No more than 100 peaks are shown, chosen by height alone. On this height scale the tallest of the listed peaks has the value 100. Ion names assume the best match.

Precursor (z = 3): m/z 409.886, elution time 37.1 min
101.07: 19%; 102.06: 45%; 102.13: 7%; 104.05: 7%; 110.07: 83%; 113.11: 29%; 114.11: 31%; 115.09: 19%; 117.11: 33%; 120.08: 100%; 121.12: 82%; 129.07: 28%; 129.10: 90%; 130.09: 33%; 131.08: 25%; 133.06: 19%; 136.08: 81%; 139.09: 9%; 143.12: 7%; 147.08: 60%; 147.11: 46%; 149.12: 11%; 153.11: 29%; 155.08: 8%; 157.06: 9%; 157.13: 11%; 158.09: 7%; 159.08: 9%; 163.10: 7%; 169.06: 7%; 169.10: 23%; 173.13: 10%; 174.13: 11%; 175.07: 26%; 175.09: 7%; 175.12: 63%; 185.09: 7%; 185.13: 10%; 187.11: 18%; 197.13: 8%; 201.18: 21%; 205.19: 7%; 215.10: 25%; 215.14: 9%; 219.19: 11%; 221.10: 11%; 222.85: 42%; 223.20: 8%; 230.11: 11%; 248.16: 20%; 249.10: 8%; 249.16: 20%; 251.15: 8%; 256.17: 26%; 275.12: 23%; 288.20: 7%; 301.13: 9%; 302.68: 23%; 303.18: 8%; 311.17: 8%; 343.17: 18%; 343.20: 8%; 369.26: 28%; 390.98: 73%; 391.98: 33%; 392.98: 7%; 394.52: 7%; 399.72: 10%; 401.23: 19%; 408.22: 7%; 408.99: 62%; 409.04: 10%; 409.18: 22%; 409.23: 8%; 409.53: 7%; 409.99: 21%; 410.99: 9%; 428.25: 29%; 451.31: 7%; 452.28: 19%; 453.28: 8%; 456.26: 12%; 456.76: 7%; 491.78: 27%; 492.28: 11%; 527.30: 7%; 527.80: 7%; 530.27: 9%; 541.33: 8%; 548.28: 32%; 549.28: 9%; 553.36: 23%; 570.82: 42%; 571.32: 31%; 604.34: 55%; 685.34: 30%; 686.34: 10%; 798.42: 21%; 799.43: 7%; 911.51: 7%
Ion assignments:
| m/z | ion |
|---|---|
| 147.11 | y(1) +K |
| 248.16 | y(2) +T |
| 548.28 | y(4) +HY |
| 685.34 | y(5) +H |
| 343.17 | y(5)²⁺ |
| 798.42 | y(6) +I |
| 399.72 | y(6)²⁺ |
| 911.51 | y(7) +L |
| 456.26 | y(7)²⁺ |
| 491.78 | y(8)²⁺ +A |
| 527.30 | y(9)²⁺ +A |
| 175.07 | b(2) +SS |
| 129.10 | y(1)-H2O |
| 130.09 | y(1)-NH3 |
| 530.27 | y(4)-H2O |
| 157.06 | b(2)-H2O |
| 147.08 | a(2) |
| 230.11 | int SAA |
| 256.17 | int AAL |
| 343.20 | int SAAL |
| 110.07 | imm. H |
| 136.08 | imm. Y |
| 456.76 | y(7)²⁺+i |
| 492.28 | y(8)²⁺+i |
| 527.80 | y(9)²⁺+i |
| 549.28 | y(4)+i |
| 686.34 | y(5)+i |
| 799.43 | y(6)+i |
Best hit: SSAALIHHYTK
Conf.: 99%
Modifications: none | Theoretical neutral mass: 1226.6408 Da | Intensity explained: 33% | Species: Homo sapiens | Neutral mass: 1226.636 Da

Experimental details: Source species: Homo sapiens. Conditions of this sample: material: kidney tissue; method: LC-MS/MS, Q Exactive HF. The method of fragmentation was HCD.